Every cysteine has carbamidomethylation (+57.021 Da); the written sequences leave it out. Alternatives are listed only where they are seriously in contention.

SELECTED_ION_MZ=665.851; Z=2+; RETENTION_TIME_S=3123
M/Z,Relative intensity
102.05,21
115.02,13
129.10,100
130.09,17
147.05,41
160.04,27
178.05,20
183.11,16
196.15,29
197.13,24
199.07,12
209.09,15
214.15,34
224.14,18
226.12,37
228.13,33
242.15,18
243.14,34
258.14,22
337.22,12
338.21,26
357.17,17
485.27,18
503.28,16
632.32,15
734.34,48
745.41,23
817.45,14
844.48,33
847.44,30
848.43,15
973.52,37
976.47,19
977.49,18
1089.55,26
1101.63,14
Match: QLLEISQETNR, probability 90%
Formula: C55H95N17O21; Calculated mass: 1329.6888 Da; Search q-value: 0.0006; Protein match: tRNA modification GTPase MnmE (mnmE, Q97R24); Observed mass: 1329.687 Da; Order taken from the database: Q1-L2, S6-R11
Identified fragments: 102.05 = immonium E; 214.15 = a2; 224.14 = b2-H2O; 242.15 = b2; 337.22 = b3-H2O; 338.21 = b3-NH3; 734.34 = y6; 847.44 = y7; 976.47 = y8; 1089.55 = y9
Probably mixed in: INKEVIENLEK, 2+, precursor 664.87. Ions: 228.13 = b2; 485.27 = b4; 503.28 = y4; 632.32 = y5; 745.41 = y6; 844.48 = y7; 973.52 = y8

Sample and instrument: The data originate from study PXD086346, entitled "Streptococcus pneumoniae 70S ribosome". Sample source (organism): Streptococcus pneumoniae TIGR4. The study checks for ribosomal protein bL27 and its N-terminal processing in purified 70S ribosomes of Streptococcus pneumoniae. Ribosomes from wild-type TIGR4 are compared with those from a TIGR4 mutant lacking the Prp protease, one run each. Sample details: strain: TIGR4; material: purified 70S ribosome; extract: in-gel trypsin digest, three gel slices. Protein digestion was performed with trypsin. Acquired on Q Exactive HF.